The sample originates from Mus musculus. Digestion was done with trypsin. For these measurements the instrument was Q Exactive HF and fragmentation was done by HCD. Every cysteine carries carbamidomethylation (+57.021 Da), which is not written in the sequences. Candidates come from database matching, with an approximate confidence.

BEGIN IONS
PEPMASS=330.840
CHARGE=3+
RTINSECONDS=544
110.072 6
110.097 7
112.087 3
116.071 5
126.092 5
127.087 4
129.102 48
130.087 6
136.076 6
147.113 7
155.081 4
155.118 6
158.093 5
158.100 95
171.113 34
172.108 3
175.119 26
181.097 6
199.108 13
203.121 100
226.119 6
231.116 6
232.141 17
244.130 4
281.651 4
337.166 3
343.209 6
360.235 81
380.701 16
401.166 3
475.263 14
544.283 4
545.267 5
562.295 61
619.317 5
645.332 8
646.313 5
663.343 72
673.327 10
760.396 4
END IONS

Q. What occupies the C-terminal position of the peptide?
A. Arginine, written R.

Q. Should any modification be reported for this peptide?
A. Modifications to report: none.

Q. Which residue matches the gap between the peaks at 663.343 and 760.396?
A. Observed difference: 97.053. Matching residue: proline (P). Residue mass: 97.053.

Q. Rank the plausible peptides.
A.
1. MVPTSDKGR	99%

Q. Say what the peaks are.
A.
y1	175.119
y2	232.141
y3	360.235
y4	475.263
y5	562.295
y5++	281.651
y6	663.343
y7	760.396
y7++	380.701
b2	231.116
y1-NH3	158.093
y3-NH3	343.209
y3-NH3++	172.108
y5-H2O	544.283
y5-NH3	545.267
y6-H2O	645.332
y6-NH3	646.313
a2	203.121
PT-CO internal	171.113
PT-H2O internal	181.097
PT internal	199.108
DK internal	244.130
PTSD internal	401.166
immonium R-NH3	112.087

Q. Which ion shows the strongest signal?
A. The signal at m/z 203.121 is annotated a2: the first 2 residues (MV), charge 1+, minus CO.

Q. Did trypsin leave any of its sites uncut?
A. After K7; 1 in total.